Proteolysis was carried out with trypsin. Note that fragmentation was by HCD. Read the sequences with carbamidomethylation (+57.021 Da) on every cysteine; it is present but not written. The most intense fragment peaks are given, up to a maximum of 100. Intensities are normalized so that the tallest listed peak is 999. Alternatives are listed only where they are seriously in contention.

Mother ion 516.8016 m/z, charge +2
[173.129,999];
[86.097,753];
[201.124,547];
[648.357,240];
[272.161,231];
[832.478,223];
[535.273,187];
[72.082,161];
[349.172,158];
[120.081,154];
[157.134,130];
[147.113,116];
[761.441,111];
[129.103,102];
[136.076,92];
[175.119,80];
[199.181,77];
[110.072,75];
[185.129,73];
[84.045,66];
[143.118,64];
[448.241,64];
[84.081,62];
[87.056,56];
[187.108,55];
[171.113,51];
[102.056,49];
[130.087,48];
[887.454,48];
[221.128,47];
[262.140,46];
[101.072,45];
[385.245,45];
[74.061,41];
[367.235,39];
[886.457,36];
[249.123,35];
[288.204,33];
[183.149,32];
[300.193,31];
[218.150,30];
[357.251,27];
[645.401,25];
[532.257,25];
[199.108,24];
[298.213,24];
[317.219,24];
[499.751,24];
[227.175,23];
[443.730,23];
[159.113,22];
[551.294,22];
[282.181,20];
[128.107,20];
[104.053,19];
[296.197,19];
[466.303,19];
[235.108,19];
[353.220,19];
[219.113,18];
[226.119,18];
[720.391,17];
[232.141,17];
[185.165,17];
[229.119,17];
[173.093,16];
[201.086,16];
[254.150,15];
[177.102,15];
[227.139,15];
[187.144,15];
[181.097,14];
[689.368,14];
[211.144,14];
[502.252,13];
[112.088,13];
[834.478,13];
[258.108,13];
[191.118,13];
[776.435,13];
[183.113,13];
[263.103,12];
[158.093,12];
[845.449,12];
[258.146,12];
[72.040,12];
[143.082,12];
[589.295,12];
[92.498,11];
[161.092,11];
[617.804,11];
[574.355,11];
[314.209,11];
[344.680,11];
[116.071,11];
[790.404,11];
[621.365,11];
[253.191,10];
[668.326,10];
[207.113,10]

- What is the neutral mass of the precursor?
  With 1.00728 as the proton mass, (m/z − 1.00728) × 2 = 1031.589 Da.

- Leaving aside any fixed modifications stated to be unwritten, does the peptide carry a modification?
  None to report.

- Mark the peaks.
  y1 +K: 147.11
y2 +D: 262.14
y3 +S: 349.17
y4 +V: 448.24
y5 +S: 535.27
y6 +I: 648.36
y7 +I: 761.44
y8 +A: 832.48
b2 +SL: 201.12
b3 +A: 272.16
b4 +I: 385.25
y1-H2O: 129.10
y1-NH3: 130.09
b2-H2O: 183.11
b3-H2O: 254.15
b4-H2O: 367.24
a2: 173.13
a4: 357.25
int LA-CO: 157.13
int SV-CO: 159.11
int LA: 185.13
int SV: 187.11
int II-CO: 199.18
int II: 227.18
int ISV-H2O: 282.18
int IIS-H2O: 296.20
int LAI: 298.21
int ISV: 300.19
int IIS: 314.21
imm V: 72.08
imm K-NH3: 84.08
imm L/I: 86.10

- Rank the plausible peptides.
  SLAIISVSDK
ID confidence: 0.99

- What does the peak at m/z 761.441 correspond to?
  Identity of m/z 761.441: y7 - the last 7 residues (IISVSDK), charge 1+.

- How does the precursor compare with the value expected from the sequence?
  Error in ppm: +2.3 (calculated m/z 516.8004).

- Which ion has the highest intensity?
  At m/z 173.129: a2, corresponding to the first 2 residues (SL), charge 1+, minus CO.

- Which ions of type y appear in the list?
  y1, y2, y3, y4, y5, y6, y7 and y8.